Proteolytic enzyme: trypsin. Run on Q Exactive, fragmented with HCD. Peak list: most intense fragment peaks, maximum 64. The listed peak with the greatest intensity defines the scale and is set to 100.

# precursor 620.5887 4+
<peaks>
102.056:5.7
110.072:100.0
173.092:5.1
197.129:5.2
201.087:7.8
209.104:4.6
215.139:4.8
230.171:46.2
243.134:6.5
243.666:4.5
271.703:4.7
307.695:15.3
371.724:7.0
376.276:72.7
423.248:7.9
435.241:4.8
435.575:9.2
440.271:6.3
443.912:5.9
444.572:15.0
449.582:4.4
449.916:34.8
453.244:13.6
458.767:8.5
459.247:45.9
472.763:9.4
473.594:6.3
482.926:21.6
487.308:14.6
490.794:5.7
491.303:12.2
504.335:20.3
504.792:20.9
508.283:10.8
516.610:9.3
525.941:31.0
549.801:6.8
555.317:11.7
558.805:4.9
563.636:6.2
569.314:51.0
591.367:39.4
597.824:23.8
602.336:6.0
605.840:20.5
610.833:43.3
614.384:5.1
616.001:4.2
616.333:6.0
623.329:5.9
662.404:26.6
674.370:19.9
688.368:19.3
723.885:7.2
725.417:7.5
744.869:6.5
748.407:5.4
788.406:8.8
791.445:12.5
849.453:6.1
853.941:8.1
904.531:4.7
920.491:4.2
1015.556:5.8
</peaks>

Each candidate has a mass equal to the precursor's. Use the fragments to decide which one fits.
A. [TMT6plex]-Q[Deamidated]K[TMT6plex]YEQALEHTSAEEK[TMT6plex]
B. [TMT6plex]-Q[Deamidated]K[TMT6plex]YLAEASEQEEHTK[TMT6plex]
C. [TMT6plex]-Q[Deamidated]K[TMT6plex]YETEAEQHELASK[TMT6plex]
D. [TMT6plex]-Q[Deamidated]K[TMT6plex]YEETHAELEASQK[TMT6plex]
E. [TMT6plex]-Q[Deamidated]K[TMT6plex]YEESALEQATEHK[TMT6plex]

Chosen: D ([TMT6plex]-Q[Deamidated]K[TMT6plex]YEETHAELEASQK[TMT6plex]). Compare the matched b and y ions: 5 for A, 4 for B, 4 for C, 16 for D and 4 for E.

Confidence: secure, 98%
Peak assignments: Imm-H 110.072 | y1 376.276 | b5 2+ 569.314 | cleaved tag 230.171 | b7 3+ 459.247 | b6-H2O 2+ 610.833 | y3 591.367 | b9 3+ 525.941 | y4 662.404 | b8 3+ 482.926 | b4 2+ 504.792 | y2 504.335 | b7 2+ 688.368 | y2-NH3 487.308 | y5 791.445 | y7-H2O 2+ 508.283 | b9 2+ 788.406 | int AE 201.087 | b8 2+ 723.885 | int EL 243.134 | b3 2+ 440.271 | b10 3+ 563.636 | precursor-NH3 4+ 616.333 | y7-H2O 1015.556 | Imm-E 102.056 | int AE-CO 173.092 | int EL-CO 215.139 | y6 904.531 | int HA 209.104